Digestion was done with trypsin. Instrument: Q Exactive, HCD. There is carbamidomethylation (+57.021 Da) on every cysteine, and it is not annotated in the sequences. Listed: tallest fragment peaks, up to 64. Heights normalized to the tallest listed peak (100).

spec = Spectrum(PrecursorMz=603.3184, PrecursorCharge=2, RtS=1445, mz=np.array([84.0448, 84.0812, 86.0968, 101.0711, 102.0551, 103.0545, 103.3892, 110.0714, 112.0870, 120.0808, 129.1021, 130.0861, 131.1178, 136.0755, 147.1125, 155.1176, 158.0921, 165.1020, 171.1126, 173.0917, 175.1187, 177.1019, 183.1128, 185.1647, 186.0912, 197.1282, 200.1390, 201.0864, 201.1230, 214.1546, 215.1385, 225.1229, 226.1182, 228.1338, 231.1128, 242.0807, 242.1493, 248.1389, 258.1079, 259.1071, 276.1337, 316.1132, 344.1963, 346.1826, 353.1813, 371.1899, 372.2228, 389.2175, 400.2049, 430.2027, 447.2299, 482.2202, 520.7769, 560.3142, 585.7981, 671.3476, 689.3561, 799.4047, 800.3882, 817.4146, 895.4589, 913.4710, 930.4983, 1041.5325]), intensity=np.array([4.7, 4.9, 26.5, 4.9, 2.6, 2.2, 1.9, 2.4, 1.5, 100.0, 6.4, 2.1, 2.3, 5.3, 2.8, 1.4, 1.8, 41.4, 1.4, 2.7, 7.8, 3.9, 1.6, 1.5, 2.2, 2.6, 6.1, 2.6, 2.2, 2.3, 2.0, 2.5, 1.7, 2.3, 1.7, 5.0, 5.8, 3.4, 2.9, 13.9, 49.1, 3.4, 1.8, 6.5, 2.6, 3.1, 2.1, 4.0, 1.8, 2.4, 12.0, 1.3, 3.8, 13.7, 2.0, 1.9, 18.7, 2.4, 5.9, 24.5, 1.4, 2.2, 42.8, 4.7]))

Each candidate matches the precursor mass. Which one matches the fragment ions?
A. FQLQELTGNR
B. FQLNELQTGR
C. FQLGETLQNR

Answer: A
For the b and y ions, the match counts are 9 for A, 5 for B and 5 for C.

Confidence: confident
Marked peaks: 175.1187 y1; 346.1826 y3; 447.2299 y4; 560.3142 y5; 689.3561 y6; 817.4146 y7; 930.4983 y8; 276.1337 b2; 389.2175 b3; 158.0921 y1-NH3; 430.2027 y4-NH3; 671.3476 y6-H2O; 799.4047 y7-H2O; 800.3882 y7-NH3; 400.2049 y7-H2O(2+); 913.4710 y8-NH3; 1041.5325 y9-NH3; 520.7769 y9-H2O(2+); 259.1071 b2-NH3; 248.1389 a2; 197.1282 int LT-H2O; 214.1546 int QL-CO; 215.1385 int LT; 242.1493 int QL; 258.1079 int QE; 353.1813 int LQE-H2O; 371.1899 int LQE; 84.0448 E-H2O immonium; 86.0968 L/I immonium; 101.0711 Q immonium; 102.0551 E immonium; 112.0870 R-NH3 immonium; 120.0808 F immonium